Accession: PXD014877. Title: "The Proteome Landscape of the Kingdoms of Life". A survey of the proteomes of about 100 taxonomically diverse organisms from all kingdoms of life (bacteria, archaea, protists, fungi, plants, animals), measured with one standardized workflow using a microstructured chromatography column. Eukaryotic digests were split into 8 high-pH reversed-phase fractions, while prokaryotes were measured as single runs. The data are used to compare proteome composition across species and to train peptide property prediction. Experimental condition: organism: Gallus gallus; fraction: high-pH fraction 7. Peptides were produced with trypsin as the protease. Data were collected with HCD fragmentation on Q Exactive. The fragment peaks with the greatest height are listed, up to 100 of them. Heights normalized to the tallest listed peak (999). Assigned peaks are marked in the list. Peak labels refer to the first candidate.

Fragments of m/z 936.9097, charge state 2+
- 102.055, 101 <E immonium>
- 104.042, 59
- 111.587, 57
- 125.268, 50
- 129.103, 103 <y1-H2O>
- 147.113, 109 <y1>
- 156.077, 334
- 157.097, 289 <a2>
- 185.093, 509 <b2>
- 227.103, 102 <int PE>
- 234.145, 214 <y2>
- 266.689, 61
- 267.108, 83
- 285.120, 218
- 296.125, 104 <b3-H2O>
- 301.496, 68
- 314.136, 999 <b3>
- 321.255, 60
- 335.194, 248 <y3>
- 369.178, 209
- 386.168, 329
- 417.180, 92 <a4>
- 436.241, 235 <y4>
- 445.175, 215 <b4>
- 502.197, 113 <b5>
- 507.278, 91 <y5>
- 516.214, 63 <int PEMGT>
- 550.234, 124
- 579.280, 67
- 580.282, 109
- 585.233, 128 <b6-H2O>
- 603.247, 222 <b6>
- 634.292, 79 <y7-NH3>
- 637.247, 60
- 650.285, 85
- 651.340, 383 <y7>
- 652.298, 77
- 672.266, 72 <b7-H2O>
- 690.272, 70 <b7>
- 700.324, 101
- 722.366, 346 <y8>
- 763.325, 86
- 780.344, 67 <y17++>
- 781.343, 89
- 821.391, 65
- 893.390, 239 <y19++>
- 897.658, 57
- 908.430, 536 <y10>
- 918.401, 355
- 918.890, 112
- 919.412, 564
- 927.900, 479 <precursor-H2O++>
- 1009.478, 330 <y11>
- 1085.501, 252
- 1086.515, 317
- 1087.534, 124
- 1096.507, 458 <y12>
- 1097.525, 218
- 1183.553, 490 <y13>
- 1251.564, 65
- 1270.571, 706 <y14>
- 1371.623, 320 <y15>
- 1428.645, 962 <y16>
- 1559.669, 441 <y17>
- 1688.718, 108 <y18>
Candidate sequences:
  SPEMGTSSSTGEAGSATTSK (prob. 99%)
Modifications: none; Molecular formula: C72H121N21O35S; Error: -0.3 ppm; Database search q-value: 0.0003; Source protein: E2F associated phosphoprotein (EAPP, A0A8V0XJI1); Position in protein: 82-101; Taxon: Gallus gallus; Measured neutral mass: 1871.805 Da; Residues the ladder does not order: G11-E12, G14-S15